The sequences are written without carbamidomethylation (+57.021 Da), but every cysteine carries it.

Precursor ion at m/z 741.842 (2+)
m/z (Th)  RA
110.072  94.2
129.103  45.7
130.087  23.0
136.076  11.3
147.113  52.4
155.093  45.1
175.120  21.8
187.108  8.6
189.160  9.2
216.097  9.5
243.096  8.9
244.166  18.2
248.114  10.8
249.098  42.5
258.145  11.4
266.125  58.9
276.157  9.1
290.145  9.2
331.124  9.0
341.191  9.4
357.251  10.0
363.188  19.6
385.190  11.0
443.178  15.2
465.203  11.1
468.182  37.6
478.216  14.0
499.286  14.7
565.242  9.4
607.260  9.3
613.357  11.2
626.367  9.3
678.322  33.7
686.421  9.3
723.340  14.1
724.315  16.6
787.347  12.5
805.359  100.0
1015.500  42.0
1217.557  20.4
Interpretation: HQSDPIPTEDSEK
ID confidence: 99%
PTMs: none | Formula: C61H95N17O26 | Share of listed intensity explained: 73% | Neutral mass: 1481.669 Da
Annotation: 147.11 -> y1, 276.16 -> y2, 363.19 -> y3, 478.22 -> y4, 607.26 -> y5, 805.36 -> y7, 1015.50 -> y9, 1217.56 -> y11, 266.13 -> b2, 468.18 -> b4, 565.24 -> b5, 678.32 -> b6, 129.10 -> y1-H2O, 130.09 -> y1-NH3, 258.15 -> y2-H2O, 787.35 -> y7-H2O, 248.11 -> b2-H2O, 249.10 -> b2-NH3, 216.10 -> internal QS, 331.12 -> internal QSD, 443.18 -> internal PTED, 110.07 -> Imm-H

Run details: Species in the dataset: Caenorhabditis elegans and Homo sapiens. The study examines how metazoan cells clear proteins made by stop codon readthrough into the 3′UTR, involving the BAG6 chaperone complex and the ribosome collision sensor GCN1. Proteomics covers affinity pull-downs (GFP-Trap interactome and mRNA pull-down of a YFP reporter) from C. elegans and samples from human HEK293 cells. Peptides were generated by digestion with trypsin. Precursors were fragmented using HCD; instrument: Q Exactive HF.